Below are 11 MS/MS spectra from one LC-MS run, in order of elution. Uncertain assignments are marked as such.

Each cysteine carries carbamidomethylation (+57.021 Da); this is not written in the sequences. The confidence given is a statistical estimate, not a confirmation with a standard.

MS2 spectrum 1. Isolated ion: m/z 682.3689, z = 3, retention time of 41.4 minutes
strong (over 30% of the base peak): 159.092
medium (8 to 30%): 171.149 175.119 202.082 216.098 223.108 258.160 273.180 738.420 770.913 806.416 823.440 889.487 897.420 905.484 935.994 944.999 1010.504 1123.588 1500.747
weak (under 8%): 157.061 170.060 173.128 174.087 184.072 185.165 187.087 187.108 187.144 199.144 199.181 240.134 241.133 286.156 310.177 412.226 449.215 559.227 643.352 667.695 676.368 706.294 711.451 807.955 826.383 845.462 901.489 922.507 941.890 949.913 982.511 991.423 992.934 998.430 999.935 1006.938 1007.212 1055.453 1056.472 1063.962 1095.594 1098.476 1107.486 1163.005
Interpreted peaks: 175.12 is y1; 273.18 is y4++; 823.44 is y6; 412.23 is y6++; 922.51 is y7; 738.42 is y14++; 826.38 is b8; 897.42 is b9; 449.22 is b9++; 1010.50 is b10; 1123.59 is b11; 1500.75 is b14; 935.99 is b17++; 643.35 is y5-NH3; 806.42 is y6-NH3; 905.48 is y7-NH3; 807.96 is y15-NH3++; 889.49 is y16-NH3++; 223.11 is a2; 982.51 is a10; 1095.59 is a11; 676.37 is parent-H2O+++
Rank 1: SYYRGAAGALLVYDITRR
P(correct): 0.90
Competing matches: none
Share of listed intensity explained: 40%
Observed mass: 2044.085 Da
Residues whose order the peaks leave open: S1-R4, G5-G8, Y13-D14, I15-R17

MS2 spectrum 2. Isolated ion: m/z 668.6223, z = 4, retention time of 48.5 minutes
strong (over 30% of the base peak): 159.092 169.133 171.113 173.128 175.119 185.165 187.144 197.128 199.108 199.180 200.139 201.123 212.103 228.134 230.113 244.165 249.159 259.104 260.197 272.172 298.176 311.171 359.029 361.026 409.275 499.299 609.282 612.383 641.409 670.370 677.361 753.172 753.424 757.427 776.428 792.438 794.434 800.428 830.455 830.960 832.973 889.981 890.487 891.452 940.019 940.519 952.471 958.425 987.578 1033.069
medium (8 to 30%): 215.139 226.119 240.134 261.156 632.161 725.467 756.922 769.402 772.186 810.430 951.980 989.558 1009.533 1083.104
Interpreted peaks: 260.20 is y2; 889.98 is y16++; 197.13 is b2; 298.18 is b3; 794.43 is b8; 677.36 is b7-H2O; 776.43 is b8-H2O; 169.13 is a2; 890.49 is y16++ isotope
Rank 1: VPTPNVSVVDLTVRLGKGATYDEIK
P(correct): 0.60
Competing matches: none
Observed mass: 2670.460 Da

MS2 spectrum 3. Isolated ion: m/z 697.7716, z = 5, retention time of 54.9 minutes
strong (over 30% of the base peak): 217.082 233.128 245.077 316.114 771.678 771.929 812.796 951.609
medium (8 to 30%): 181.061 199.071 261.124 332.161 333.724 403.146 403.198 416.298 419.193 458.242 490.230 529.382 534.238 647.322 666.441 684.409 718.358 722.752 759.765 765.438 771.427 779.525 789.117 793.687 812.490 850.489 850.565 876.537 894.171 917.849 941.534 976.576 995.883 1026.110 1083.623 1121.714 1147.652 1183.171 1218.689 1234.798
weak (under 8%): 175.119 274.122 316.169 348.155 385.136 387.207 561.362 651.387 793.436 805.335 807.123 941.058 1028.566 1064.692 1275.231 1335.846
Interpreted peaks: 175.12 is y1; 416.30 is y3; 529.38 is y4; 666.44 is y5; 333.72 is y5++; 779.53 is y6; 850.57 is y7; 951.61 is y8; 1064.69 is y9; 1121.71 is y10; 561.36 is y10++; 1234.80 is y11; 1335.85 is y12; 812.49 is y14++; 876.54 is y15++; 941.06 is y16++; 976.58 is y17++; 651.39 is y17+++; 1026.11 is y18++; 684.41 is y18+++; 1083.62 is y19++; 722.75 is y19+++; 1147.65 is y20++; 765.44 is y20+++; 1183.17 is y21++; 789.12 is y21+++; 1218.69 is y22++; 812.80 is y22+++; 1275.23 is y23++; 850.49 is y23+++; 894.17 is y24+++; 917.85 is y25+++; 941.53 is y26+++; 995.88 is y27+++; 245.08 is b2; 316.11 is b3; 403.15 is b4; 805.34 is b8; 385.14 is b4-H2O; 217.08 is a2; 233.13 is PY-CO internal; 261.12 is PY internal; 274.12 is AAM internal; 316.17 is AML internal; 332.16 is PYA internal; 348.16 is SPY internal; 387.21 is AAML internal; 403.20 is PYAA internal; 419.19 is ASPY internal; 534.24 is PYAAM internal; 647.32 is PYAAML internal
Rank 1: DEASPYAAMLAAQDVAEKCKTLGITALHIKLR
P(correct): 0.99
Competing matches: none
Share of listed intensity explained: 81%
Observed mass: 3483.822 Da
Residues whose order the peaks leave open: D1-E2, C19-K20, K30-L31

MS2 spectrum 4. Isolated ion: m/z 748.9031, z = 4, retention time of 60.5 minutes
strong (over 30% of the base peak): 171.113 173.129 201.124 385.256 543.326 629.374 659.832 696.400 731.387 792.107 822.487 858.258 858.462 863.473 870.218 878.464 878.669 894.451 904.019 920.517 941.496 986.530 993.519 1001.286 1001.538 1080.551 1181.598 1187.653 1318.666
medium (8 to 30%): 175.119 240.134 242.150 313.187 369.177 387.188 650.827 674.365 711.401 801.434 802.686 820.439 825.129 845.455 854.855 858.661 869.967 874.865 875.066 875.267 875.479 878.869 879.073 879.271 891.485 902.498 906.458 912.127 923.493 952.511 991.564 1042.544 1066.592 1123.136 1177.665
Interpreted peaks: 175.12 is y1; 629.37 is y6; 991.56 is y9; 1177.67 is y11; 1066.59 is y19++; 711.40 is y19+++; 1123.14 is y20++; 1187.65 is y21++; 792.11 is y21+++; 825.13 is y22+++; 863.47 is y23+++; 941.50 is y25+++; 171.11 is b2; 240.13 is b3-H2O; 242.15 is IGA internal
Rank 1: VASM[Oxidation]DVELTVEERNLLSVAYKNVIGAR
P(correct): 0.90
Competing matches: none
Share of listed intensity explained: 22%
Observed mass: 2991.583 Da
Residues whose order the peaks leave open: V1-A2, S3-M4, T9-L16, S17-V18, A19-K21, N22-A26

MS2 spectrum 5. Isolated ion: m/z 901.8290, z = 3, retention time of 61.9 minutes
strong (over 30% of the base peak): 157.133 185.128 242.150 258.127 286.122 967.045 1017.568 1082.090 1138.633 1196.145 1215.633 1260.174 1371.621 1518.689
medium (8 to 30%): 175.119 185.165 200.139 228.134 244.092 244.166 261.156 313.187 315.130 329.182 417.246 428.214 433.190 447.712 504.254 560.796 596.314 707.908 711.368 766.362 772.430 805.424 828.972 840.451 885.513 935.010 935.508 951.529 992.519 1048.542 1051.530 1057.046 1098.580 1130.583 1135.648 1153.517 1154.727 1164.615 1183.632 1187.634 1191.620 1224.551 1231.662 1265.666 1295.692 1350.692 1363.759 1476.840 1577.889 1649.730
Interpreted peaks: 175.12 is y1; 417.25 is y3; 707.91 is y12++; 772.43 is y13++; 828.97 is y14++; 885.51 is y15++; 967.05 is y16++; 1017.57 is y17++; 1082.09 is y18++; 1138.63 is y19++; 1196.15 is y20++; 1231.66 is y21++; 1260.17 is y22++; 840.45 is y22+++; 1295.69 is y23++; 185.13 is b2; 242.15 is b3; 313.19 is b4; 428.21 is b5; 1187.63 is y20-NH3++; 157.13 is a2; 200.14 is KA internal; 244.09 is GAD internal; 315.13 is AGAD internal; 329.18 is EKA internal
Rank 1: LAGADIETYLLEKARVISQQSLER
P(correct): 0.99
Competing matches: none
Share of listed intensity explained: 47%
Observed mass: 2702.465 Da
Residues whose order the peaks leave open: K13-S21, L22-E23

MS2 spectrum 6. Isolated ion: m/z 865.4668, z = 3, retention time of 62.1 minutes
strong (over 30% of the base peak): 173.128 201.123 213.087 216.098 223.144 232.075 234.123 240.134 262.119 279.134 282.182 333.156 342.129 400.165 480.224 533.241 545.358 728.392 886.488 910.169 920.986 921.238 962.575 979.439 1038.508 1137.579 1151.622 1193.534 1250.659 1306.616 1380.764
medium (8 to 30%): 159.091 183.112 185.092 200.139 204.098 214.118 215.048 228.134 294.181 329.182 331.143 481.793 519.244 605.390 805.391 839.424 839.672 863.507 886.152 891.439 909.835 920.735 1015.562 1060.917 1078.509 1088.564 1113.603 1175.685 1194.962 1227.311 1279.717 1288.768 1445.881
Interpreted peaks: 979.44 is y8; 1078.51 is y9; 1193.53 is y10; 1306.62 is y11; 214.12 is b2; 863.51 is b8; 962.58 is b9; 481.79 is b9++; 1175.69 is b12; 1288.77 is b13
Rank 1: VNPSRLPVVVGGLLDVDCSEDIIK
P(correct): 0.90
Competing matches: none
Share of listed intensity explained: 15%
Observed mass: 2593.379 Da
Residues whose order the peaks leave open: V1-N2, P3-V8, V10-G12, D17-K24

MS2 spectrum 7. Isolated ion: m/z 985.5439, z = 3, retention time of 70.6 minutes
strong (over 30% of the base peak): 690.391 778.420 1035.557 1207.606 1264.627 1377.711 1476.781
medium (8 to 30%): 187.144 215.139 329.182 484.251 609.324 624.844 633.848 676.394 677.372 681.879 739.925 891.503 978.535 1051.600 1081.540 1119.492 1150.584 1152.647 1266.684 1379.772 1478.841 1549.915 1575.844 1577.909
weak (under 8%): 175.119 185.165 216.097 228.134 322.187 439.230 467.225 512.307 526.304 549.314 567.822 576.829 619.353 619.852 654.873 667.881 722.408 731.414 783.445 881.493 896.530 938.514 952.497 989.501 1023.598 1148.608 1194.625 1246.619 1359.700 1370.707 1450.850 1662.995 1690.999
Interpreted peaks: 175.12 is y1; 322.19 is y2; 549.31 is y4; 677.37 is y6; 778.42 is y7; 891.50 is y8; 978.54 is y9; 1035.56 is y10; 1150.58 is y11; 1207.61 is y12; 1264.63 is y13; 1377.71 is y14; 1476.78 is y15; 1575.84 is y16; 484.25 is b5; 881.49 is b8; 938.51 is b9; 1051.60 is b10; 526.30 is b10++; 1152.65 is b11; 576.83 is b11++; 1266.68 is b12; 633.85 is b12++; 1379.77 is b13; 690.39 is b13++; 1478.84 is b14; 739.93 is b14++; 1577.91 is b15; 1691.00 is b16; 1246.62 is y13-H2O; 1359.70 is y14-H2O; 467.23 is b5-NH3; 567.82 is b11-H2O++; 624.84 is b12-H2O++; 681.88 is b13-NH3++; 731.41 is b14-NH3++; 1023.60 is a10; 1450.85 is a14; 1549.92 is a15; 1663.00 is a16; 187.14 is IT-CO internal; 215.14 is IT internal; 216.10 is TN internal; 228.13 is NL internal; 329.18 is ITN internal
Rank 1: AANNLIQRGITNLVVIGGDGSLTGANLFR
P(correct): 0.99
Competing matches: none
Share of listed intensity explained: 86%
Observed mass: 2953.610 Da
Residues whose order the peaks leave open: A1-L5, I6-R8, G24-A25, N26-L27

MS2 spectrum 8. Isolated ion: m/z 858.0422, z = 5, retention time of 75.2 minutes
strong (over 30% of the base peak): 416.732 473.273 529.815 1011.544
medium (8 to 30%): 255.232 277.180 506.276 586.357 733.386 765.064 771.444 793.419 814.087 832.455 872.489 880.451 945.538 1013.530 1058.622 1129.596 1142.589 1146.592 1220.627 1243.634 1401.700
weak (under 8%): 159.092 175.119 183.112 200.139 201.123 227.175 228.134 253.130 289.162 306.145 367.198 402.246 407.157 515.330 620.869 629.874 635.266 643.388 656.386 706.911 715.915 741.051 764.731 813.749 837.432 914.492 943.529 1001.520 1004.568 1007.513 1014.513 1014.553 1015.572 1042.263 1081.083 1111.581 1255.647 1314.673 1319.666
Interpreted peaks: 175.12 is y1; 289.16 is y2; 402.25 is y3; 515.33 is y4; 643.39 is y5; 771.44 is y6; 872.49 is y7; 943.53 is y8; 1129.60 is y10; 1243.63 is y34+++; 741.05 is b20+++; 1146.59 is b21++; 764.73 is b21+++; 813.75 is b22+++; 1255.65 is b23++; 837.43 is b23+++; 1319.67 is b24++; 1111.58 is y10-H2O; 228.13 is VAG internal; 407.16 is FGSD internal; 765.06 is b21+++ isotope; 814.09 is b22+++ isotope
Rank 1: AMKQVAGSM[Oxidation]KLELAQYREVAAFAQFGSDLDAATQQLLNR
P(correct): 0.50
Competing matches: AM[Oxidation]KQVAGSMKLELAQYREVAAFAQFGSDLDAATQQLLNR, probability 0.35
Observed mass: 4285.175 Da

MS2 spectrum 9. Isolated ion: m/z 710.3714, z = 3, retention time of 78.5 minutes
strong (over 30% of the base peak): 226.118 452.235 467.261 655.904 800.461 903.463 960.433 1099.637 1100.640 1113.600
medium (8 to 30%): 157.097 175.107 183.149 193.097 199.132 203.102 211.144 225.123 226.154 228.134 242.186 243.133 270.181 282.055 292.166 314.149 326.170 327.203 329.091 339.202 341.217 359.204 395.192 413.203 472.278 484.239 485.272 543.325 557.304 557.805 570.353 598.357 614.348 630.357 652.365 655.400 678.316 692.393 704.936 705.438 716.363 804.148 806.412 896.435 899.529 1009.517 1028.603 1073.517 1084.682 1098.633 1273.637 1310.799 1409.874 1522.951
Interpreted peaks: 472.28 is y4; 716.36 is y6; 960.43 is y8; 1073.52 is y9; 1273.64 is y11; 243.13 is b2; 242.19 is y2-H2O; 652.37 is y6-CH4SO; 896.44 is y8-CH4SO; 1009.52 is y9-CH4SO; 225.12 is b2-H2O; 326.17 is b3-H2O; 413.20 is b4-H2O; 484.24 is b5-H2O
Rank 1: [Acetyl]-SLTSAAGIISLLDEPM[Oxidation]PDLK
P(correct): 0.90
Competing matches: none
Share of listed intensity explained: 18%
Observed mass: 2128.092 Da
Residues whose order the peaks leave open: S1-L2, T3-I9, S10-L11, D13-E14, P15-M16, P17-K20
Likely interfering peptide: TTPQIVLRYLVGLGVIPIPKSSNTNR/4 at m/z 709.92, with 203.10 is b2; 678.32 is y6; 806.41 is y7; 903.46 is y8; 1113.60 is y10

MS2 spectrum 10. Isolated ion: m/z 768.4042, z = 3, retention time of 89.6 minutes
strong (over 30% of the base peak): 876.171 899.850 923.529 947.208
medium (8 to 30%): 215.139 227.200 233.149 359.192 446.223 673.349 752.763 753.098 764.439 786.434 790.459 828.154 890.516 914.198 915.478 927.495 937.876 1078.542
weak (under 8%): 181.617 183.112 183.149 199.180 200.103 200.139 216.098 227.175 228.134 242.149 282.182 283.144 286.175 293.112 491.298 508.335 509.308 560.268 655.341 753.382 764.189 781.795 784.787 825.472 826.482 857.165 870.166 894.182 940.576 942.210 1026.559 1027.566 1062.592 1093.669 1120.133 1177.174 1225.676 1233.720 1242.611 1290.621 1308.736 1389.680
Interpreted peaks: 359.19 is y3; 446.22 is y4; 560.27 is y5; 673.35 is y6; 786.43 is y7; 915.48 is y8; 1078.54 is y9; 1062.59 is b10; 655.34 is y6-H2O
Rank 1: LGLALNFSVFYYEILNSPDK
P(correct): 0.90
Competing matches: none
Share of listed intensity explained: 14%
Observed mass: 2302.191 Da
Residues whose order the peaks leave open: L1-F10, P18-K20

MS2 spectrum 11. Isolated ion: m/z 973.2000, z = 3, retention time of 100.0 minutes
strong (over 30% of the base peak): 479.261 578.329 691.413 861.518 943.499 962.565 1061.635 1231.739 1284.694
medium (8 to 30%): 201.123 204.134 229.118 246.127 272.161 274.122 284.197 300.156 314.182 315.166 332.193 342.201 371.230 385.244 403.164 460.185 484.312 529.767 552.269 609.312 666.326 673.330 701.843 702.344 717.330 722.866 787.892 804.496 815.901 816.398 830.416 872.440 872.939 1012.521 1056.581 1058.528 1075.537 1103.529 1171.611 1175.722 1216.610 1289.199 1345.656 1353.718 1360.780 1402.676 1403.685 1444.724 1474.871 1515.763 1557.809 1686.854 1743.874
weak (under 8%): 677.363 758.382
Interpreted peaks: 204.13 is y2; 332.19 is y3; 479.26 is y4; 578.33 is y5; 691.41 is y6; 804.50 is y7; 861.52 is y8; 962.57 is y9; 1061.64 is y10; 1231.74 is y12; 1360.78 is y13; 229.12 is b2; 342.20 is b3; 943.50 is b8; 1058.53 is b9; 529.77 is b9++; 1171.61 is b10; 1284.69 is b11; 1444.72 is b12; 722.87 is b12++; 1557.81 is b13; 1686.85 is b14; 1743.87 is b15; 872.44 is b15++; 314.18 is y3-H2O; 315.17 is y3-NH3; 201.12 is a2; 246.13 is LC-CO internal; 272.16 is TGL internal; 274.12 is LC internal; 284.20 is GLL internal; 300.16 is LEG internal; 371.23 is GLVT internal; 385.24 is TGLL internal; 403.16 is CLE internal; 460.19 is CLEG internal; 717.33 is PANRYD internal; 872.94 is b15++ isotope
Rank 1: IDIPANRYDLLCLEGLVTGLLVFQGK
P(correct): 0.99
Competing matches: none
Share of listed intensity explained: 76%
Observed mass: 2916.578 Da
Residues whose order the peaks leave open: I1-D2, P4-Y8, G25-K26

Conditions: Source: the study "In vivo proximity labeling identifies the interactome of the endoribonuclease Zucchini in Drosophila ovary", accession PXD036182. Sample species: Drosophila melanogaster. Experimental condition: material: ovary; genotype: transgenic Zucchini-TurboID; treatment: bait: Zucchini-TurboID; extract: streptavidin-enriched biotinylated peptides. Protein digestion was performed with trypsin. Recorded with HCD fragmentation (instrument: Orbitrap Eclipse).